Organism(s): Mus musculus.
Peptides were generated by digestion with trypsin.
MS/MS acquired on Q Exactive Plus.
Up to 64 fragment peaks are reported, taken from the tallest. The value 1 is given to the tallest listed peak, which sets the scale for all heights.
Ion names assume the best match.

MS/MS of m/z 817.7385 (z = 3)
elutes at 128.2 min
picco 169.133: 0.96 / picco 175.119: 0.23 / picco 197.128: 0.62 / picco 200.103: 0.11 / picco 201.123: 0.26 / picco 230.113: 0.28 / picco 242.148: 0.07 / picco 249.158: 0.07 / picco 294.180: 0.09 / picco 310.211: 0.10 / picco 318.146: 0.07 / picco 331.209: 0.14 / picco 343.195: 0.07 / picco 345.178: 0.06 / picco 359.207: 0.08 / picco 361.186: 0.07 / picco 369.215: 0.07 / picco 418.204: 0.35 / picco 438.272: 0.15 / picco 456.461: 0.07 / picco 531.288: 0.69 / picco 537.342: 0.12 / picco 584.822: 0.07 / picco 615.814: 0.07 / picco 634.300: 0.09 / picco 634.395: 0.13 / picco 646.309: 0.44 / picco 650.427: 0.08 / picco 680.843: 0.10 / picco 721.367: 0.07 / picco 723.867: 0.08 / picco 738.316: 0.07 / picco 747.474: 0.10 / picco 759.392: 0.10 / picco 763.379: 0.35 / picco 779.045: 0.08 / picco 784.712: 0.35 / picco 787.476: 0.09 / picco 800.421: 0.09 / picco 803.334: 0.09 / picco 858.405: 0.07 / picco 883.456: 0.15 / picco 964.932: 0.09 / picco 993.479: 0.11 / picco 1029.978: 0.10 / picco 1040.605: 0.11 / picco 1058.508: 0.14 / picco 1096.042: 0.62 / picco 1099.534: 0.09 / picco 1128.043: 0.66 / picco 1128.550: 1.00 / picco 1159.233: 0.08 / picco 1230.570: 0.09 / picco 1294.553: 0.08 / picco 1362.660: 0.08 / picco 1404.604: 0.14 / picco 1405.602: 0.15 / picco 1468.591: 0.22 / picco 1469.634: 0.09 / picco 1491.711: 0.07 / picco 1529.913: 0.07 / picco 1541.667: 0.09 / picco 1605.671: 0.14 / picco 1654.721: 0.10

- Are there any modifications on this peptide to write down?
  Yes, it carries propionamide on C10 and oxidation on M15.

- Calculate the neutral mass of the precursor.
  By the relation M = (m/z − 1.00728) × 3, M is 2450.194 Da.

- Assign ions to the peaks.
  175.119 y1; 361.186 y3; 418.204 y4; 531.288 y5; 646.309 y6; 759.392 y7; 993.479 y9; 1294.553 y12; 1468.591 y13; 1605.671 y14; 803.334 y14^2; 1029.978 y18^2; 1128.043 y20^2; 784.712 y21^3; 197.128 b2; 294.180 b3; 634.395 b6; 1058.508 y10-64; 1404.604 y13-64; 1541.667 y14-64; 964.932 y17-17^2; 1096.042 y20-64^2; 721.367 b13-17^2; 169.133 a2; 242.148 internal LQ; 310.211 internal PVL; 438.272 internal PVLQ; 537.342 internal PVLQV; 650.427 internal PVLQVL; 1128.550 y20^2 iso1; 1405.602 y13-64 iso1

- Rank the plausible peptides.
  VPPVLQVLHC[+71.0371]GDESM[+15.9949]LDIGGER
ID confidence: probable, 90%
Other contenders: -